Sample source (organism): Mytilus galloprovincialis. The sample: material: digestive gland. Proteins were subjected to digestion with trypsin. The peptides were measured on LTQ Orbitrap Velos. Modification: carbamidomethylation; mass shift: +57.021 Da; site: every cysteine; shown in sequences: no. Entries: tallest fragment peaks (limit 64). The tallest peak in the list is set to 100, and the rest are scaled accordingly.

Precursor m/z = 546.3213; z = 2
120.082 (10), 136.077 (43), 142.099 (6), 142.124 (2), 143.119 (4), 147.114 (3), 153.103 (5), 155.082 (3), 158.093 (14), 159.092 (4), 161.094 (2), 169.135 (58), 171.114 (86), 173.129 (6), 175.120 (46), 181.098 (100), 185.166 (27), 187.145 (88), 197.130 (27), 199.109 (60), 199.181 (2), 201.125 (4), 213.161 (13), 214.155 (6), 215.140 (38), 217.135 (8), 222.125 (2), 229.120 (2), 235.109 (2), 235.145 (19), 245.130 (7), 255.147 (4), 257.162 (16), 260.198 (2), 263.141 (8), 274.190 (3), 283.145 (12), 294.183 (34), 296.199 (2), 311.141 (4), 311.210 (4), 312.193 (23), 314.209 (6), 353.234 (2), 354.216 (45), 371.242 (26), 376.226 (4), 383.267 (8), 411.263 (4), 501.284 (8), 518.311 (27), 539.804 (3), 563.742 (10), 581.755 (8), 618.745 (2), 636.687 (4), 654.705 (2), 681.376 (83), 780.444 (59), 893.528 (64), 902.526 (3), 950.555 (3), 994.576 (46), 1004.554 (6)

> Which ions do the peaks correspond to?
175.120 y1, 274.190 y2, 371.242 y3, 518.311 y4, 681.376 y5, 780.444 y6, 893.528 y7, 994.576 y8, 199.109 b2, 312.193 b3, 411.263 b4, 158.093 y1-NH3, 257.162 y2-NH3, 353.234 y3-H2O, 354.216 y3-NH3, 501.284 y4-NH3, 181.098 b2-H2O, 294.183 b3-H2O, 171.114 a2, 383.267 a4, 169.135 PV-CO internal, 185.166 LV-CO internal, 187.145 TL-CO internal, 197.130 PV internal, 213.161 LV internal, 215.140 TL internal, 217.135 FP-CO internal, 235.145 VY-CO internal, 245.130 FP internal, 263.141 VY internal, 283.145 YF-CO internal, 296.199 TLV-H2O internal, 311.141 YF internal, 314.209 TLV internal, 376.226 LVY internal, 120.082 immonium F, 136.077 immonium Y

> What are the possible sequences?
PTLVYFPVR (prob. 99%)

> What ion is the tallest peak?
m/z 181.098 represents b2-H2O, namely the first 2 residues (PT), charge 1+ after loss of water.